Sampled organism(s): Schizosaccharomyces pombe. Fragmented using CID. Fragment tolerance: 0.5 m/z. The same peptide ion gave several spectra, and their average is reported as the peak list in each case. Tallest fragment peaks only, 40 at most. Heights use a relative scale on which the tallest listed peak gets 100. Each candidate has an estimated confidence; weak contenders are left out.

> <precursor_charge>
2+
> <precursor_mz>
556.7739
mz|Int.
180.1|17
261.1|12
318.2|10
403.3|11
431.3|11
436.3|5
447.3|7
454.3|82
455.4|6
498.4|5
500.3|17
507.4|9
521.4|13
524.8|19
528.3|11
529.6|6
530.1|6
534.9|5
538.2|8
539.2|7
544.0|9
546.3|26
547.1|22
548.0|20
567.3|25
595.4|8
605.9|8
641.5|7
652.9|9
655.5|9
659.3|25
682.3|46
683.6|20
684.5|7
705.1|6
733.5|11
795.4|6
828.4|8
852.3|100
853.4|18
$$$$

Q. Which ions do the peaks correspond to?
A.
y5 454.3
y6 +L 567.3
y7 +D 682.3
y8 +L 795.4
y9 +G 852.3
y10^2 +M[Oxidation] 500.3
b2 +LM[Oxidation] 261.1
b3 +G 318.2
b4 +L 431.3
b5 +D 546.3
b6 +L 659.3
y5-H2O 436.3
b5-H2O 528.3
a4 403.3
y5 M+1 455.4
y9 M+1 853.4

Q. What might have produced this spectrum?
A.
- LM[Oxidation]GLDLPSGGH | very strong, 99%

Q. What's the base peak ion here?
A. The ion at m/z 852.3 is y9, corresponding to the last 9 residues (GLDLPSGGH), charge 1+.